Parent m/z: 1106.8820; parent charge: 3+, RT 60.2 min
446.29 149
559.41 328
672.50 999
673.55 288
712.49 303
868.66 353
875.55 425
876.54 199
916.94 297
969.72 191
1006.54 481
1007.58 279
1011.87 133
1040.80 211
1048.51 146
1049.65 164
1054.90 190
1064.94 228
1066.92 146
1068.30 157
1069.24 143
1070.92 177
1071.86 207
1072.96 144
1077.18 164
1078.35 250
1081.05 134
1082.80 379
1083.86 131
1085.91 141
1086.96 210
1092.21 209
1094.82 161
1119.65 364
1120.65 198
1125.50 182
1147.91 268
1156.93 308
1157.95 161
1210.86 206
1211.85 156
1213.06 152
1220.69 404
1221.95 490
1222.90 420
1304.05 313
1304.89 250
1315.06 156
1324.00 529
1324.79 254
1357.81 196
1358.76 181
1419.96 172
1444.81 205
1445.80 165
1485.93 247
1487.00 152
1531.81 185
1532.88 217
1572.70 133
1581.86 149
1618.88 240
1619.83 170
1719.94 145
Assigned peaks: y5 (712.49), y6 (875.55), y7 (1006.54), y8 (1119.65), y9 (1220.69), y10 (1357.81), y11 (1444.81), y12 (1531.81), y13 (1618.88), y14 (1719.94), y15^2 (916.94), y22^2 (1324.00), b2 (446.29), b3 (559.41), b4 (672.50), b6 (868.66), b7 (969.72), b8 (1082.80), b9 (1210.86), b11 (1485.93), b17^2 (1049.65), b19^2 (1156.93), b20^2 (1221.95), b21^2 (1304.05), b25^2 (1572.70), b12-17 (1581.86), b17-18^2 (1040.80), b19-18^2 (1147.91), b23-18^2 (1419.96), b4+i (673.55), y6+i (876.54), y7+i (1007.58), b8+i (1083.86), y8+i (1120.65), b9+i (1211.85), y10+i (1358.76), y11+i (1445.80), b11+i (1487.00), y12+i (1532.88), y13+i (1619.83)
Top candidate: (tmt)-ESLLPVTLQC(cam)N(deam)LTSSSHTLMYSYWTR selected as M+1 0.80 or (tmt)-ESLLPVTLQ(deam)C(cam)NLTSSSHTLMYSYWTR selected as M+1 0.05
Protein match: Neuroplastin (Nptn, P97300)
Location: 160-185
Precursor neutral mass: 3317.624 Da (M+1 peak)

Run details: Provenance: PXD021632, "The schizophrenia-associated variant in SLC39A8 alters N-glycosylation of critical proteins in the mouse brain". Sample: Mus musculus. Proteolysis was carried out with trypsin. Instrument: Orbitrap Fusion Lumos, CID. Low-resolution MS/MS; allow 0.5 m/z on fragment masses.